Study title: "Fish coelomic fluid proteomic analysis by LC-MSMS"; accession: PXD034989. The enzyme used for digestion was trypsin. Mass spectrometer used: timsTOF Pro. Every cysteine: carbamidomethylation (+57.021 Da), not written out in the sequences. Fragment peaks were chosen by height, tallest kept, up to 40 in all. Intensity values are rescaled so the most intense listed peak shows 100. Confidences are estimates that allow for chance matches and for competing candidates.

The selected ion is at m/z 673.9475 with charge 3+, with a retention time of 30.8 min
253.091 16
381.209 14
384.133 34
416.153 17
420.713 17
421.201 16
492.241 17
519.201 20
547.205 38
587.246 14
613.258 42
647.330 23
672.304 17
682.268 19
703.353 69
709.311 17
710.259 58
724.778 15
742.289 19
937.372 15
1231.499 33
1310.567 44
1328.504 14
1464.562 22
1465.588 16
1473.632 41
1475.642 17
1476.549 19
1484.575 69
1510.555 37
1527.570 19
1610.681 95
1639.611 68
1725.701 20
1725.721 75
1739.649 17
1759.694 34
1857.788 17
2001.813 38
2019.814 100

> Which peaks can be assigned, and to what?
  253.091 internal-DH
  381.209 y3
  384.133 internal-MDH
  416.153 internal-DHY
  420.713 y7++
  492.241 y4-NH3
  519.201 a4
  547.205 b4
  682.268 a5
  703.353 y6
  710.259 b5
  937.372 b14++
  1310.567 y10
  1473.632 y11
  1610.681 y12
  1639.611 b12
  1725.721 y13
  2019.814 parent

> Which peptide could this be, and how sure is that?
YMDHYYCFHGHQFSK - 0.99